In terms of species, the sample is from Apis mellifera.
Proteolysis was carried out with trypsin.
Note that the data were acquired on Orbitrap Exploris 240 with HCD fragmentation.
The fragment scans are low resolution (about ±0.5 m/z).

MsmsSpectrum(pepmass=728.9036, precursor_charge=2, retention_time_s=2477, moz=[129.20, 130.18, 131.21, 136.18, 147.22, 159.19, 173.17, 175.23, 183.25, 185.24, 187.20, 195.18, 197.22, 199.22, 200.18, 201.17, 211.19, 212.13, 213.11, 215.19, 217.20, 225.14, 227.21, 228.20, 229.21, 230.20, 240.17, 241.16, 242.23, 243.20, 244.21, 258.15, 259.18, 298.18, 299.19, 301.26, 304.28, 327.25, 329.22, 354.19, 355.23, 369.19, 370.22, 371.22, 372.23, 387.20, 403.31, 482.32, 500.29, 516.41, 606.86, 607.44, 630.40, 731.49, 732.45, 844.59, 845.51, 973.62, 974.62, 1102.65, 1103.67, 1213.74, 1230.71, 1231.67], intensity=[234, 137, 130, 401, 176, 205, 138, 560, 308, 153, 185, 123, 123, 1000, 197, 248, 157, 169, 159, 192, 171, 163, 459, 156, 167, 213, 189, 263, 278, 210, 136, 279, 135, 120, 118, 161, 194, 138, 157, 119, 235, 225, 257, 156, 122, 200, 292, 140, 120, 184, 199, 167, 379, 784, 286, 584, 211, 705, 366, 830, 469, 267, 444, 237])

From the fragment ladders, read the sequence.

The precursor ion (m/z 728.9036, charge 2+) has a neutral mass of 1455.793 Da.

y ladder from the C-terminus, baseline water + proton = 19.018:
y1 175.23: +156.21 = R
y2 304.28: +129.05 = E
y3 403.31: +99.03 = V
y4 516.41: +113.10 = L/I
y5 630.40: +113.99 = N
y6 731.49: +101.09 = T
y7 844.59: +113.10 = L/I
y8 973.62: +129.03 = E
y9 1102.65: +129.03 = E
y10 1230.71: +128.06 = K/Q
What remains between the final y ion and the whole peptide (MH+)? 226.09 = a gap (could be E + P, or L/I + L/I, in either order)

b series, reading in from the N-terminus, initial value a proton (1.007):
b2 227.21: +226.20 = a gap (could be E + P, or L/I + L/I, in either order)
b3 355.23: +128.02 = K/Q

These steps get as far as {226.20}(K/Q)EELTNLVER, leaving the gaps open. Leu and Ile weigh the same, so both are written L.

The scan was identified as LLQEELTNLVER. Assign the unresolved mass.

LL weighs 226.168, for the gap of 226.20.
Peptide mass: 1455.793 Da (calculated).

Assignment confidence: 99%
Peak labels:
- y1, 175.23
- a2, 199.22
- b2, 227.21
- y2, 304.28
- a3, 327.25
- b3, 355.23
- y3, 403.31
- y4, 516.41
- y5, 630.40
- y6, 731.49
- y6 iso1, 732.45
- y7, 844.59
- y7 iso1, 845.51
- y8, 973.62
- y8 iso1, 974.62
- y9, 1102.65
- y9 iso1, 1103.67
- y10, 1230.71
- y10 iso1, 1231.67